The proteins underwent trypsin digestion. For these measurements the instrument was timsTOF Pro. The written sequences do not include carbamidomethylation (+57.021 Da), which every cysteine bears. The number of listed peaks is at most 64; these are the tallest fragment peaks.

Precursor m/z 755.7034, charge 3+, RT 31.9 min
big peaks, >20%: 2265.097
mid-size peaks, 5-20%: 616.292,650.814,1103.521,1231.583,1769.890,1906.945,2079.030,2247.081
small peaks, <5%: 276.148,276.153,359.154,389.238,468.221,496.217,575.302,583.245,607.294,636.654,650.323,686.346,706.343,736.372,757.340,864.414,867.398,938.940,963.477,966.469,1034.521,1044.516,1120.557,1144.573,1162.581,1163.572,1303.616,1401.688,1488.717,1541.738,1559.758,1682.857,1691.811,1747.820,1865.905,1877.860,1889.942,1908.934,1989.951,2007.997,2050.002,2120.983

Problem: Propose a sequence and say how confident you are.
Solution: {"GEATHSGQVVHQAVSAMGEIEK": "very strong"}

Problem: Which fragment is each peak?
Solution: 276.153 (y2) | 359.154 (b4) | 389.238 (y3) | 468.221 (a5) | 496.217 (b5) | 575.302 (y5) | 583.245 (b6) | 607.294 (b12-H2O++) | 616.292 (b12++) | 650.323 (y12++) | 706.343 (y6) | 864.414 (y8) | 867.398 (b9) | 938.940 (b19++) | 963.477 (y9) | 966.469 (b10) | 1034.521 (y10) | 1103.521 (b11) | 1144.573 (y11-H2O) | 1162.581 (y11) | 1231.583 (b12) | 1401.688 (b14) | 1488.717 (b15) | 1541.738 (b16-H2O) | 1559.758 (b16) | 1682.857 (y16) | 1747.820 (b18) | 1769.890 (y17) | 1889.942 (y18-NH3) | 1906.945 (y18) | 1989.951 (b20) | 2007.997 (y19) | 2079.030 (y20) | 2265.097 (p)

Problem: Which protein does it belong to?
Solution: Chemoreceptor McpA (mcpA, Q00986), residues 416 to 437.

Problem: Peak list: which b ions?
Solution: b4, b5, b6, b9, b10, b11, b12, b14, b15, b16, b18, b19 and b20.

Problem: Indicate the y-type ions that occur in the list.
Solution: y2, y3, y5, y6, y8, y9, y10, y11, y12, y16, y17, y18, y19 and y20.

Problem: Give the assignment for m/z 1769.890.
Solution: The ion at m/z 1769.890 is y17, corresponding to the last 17 residues (SGQVVHQAVSAMGEIEK), charge 1+.